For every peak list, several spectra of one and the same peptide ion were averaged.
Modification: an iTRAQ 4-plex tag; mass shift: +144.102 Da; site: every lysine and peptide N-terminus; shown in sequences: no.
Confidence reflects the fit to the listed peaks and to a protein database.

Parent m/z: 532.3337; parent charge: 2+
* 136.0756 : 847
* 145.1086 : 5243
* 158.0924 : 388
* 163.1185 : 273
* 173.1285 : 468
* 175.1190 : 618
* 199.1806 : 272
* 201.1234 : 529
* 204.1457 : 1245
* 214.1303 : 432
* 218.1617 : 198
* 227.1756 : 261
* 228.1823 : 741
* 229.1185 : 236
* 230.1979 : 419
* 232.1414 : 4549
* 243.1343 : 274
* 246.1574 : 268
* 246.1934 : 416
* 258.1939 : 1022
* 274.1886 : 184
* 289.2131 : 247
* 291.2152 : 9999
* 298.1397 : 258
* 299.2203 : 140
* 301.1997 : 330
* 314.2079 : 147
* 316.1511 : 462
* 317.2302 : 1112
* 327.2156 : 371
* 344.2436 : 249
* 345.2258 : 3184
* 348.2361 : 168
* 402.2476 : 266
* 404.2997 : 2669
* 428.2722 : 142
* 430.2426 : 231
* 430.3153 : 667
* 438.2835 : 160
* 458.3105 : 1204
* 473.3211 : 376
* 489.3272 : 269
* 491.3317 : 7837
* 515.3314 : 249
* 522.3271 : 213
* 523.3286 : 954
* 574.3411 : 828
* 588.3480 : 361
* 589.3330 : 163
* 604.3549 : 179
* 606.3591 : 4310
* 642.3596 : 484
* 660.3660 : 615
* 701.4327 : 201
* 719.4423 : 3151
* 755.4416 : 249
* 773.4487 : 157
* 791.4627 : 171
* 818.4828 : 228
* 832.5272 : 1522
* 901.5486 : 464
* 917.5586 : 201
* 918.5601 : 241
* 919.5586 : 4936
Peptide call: SIIDSLK
Chance of being right: 99%
Not ruled out: none
Modified residues: only the fixed ones | Bond coverage: 6 of 6 | Order not shown by the fragments: none
Ion assignments: 291.2152 -> y1, 404.2997 -> y2, 491.3317 -> y3, 606.3591 -> y4, 719.4423 -> y5, 832.5272 -> y6, 232.1414 -> b1, 345.2258 -> b2, 458.3105 -> b3, 660.3660 -> b5, 773.4487 -> b6, 274.1886 -> y1-17, 473.3211 -> y3-18, 588.3480 -> y4-18, 589.3330 -> y4-17, 701.4327 -> y5-18, 327.2156 -> b2-18, 642.3596 -> b5-18, 755.4416 -> b6-18, 204.1457 -> a1, 317.2302 -> a2, 430.3153 -> a3, 523.3286 -> precursor-18^2+, 173.1285 -> internal SL-28, 199.1806 -> internal II-28, 201.1234 -> internal SL, 227.1756 -> internal II, 229.1185 -> internal ID, 298.1397 -> internal IDS-18, 316.1511 -> internal IDS, 145.1086 -> whole tag

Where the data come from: The sample material stems from Plasmodium falciparum. Spectra were acquired by HCD fragmentation.